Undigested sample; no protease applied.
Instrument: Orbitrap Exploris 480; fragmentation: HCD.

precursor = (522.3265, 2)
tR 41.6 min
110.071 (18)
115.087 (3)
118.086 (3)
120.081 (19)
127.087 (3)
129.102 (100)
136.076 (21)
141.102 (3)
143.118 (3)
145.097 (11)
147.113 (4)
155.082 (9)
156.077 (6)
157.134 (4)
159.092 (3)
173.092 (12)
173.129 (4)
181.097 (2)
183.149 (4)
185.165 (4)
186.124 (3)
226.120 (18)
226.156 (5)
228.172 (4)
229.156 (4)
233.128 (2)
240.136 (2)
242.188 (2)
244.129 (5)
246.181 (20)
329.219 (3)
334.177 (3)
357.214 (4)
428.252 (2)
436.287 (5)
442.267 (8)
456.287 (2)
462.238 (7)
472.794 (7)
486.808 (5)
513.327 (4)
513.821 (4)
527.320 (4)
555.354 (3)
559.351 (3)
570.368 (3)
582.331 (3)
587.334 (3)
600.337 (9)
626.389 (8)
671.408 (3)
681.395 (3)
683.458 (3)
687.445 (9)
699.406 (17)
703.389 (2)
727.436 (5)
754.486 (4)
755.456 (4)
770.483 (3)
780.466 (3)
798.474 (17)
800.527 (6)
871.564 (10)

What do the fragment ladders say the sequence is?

In neutral form, the 2+ precursor at m/z 522.3265 has a mass of 1042.638 Da.

In the y series, reading runs from the C-terminus and begins at water plus a proton (19.018):
y1 118.086: +99.068 = V
y2 246.181: +128.095 = K
y 559.351: +313.170 = unidentified residues
y 687.445: +128.094 = K
y 800.527: +113.082 = L/I
y 871.564: +71.037 = A
Step from the final y ion to the whole peptide (MH+): 172.08 = possibly A + T (order not shown)

b series, reading in from the N-terminus, initial value a proton (1.007):
b2 173.092: +172.085 = possibly A + T (order not shown)
b3 244.129: +71.037 = A
b4 357.214: +113.085 = L/I
b6 600.337: +243.123 = possibly D + K, or R + S (order not shown)
b7 699.406: +99.069 = V
b8 798.474: +99.068 = V
The gap from the last b ion to the whole peptide (MH+, less water) is 227.16, which corresponds to possibly K + V (order not shown)

Across the two ladders, b 600.337 to the complement of y 559.351: 115.03 = D

Reading, N- to C-terminus: [172.085 Da]ALKDVVKV (unresolved stretches are given as masses). Read L as L or I.

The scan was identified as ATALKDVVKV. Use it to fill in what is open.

Gap 172.085 -> AT (172.085)
Peptide mass: 1042.639 Da (calculated).

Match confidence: 0.99
Interpreted peaks: 118.086 is y1; 145.097 is a2; 155.082 is b2-H2O; 173.092 is b2; 226.120 is b3-H2O; 228.172 is y2-H2O; 229.156 is y2-NH3; 244.129 is b3; 246.181 is y2; 329.219 is a4; 357.214 is b4; 428.252 is internal ALKD; 436.287 is y8 2+; 442.267 is internal KDVV; 486.808 is y9 2+; 513.327 is p-H2O 2+; 559.351 is y5; 582.331 is b6-H2O; 600.337 is b6; 671.408 is a7; 681.395 is b7-H2O; 687.445 is y6; 699.406 is b7; 770.483 is a8; 780.466 is b8-H2O; 798.474 is b8; 800.527 is y7; 871.564 is y8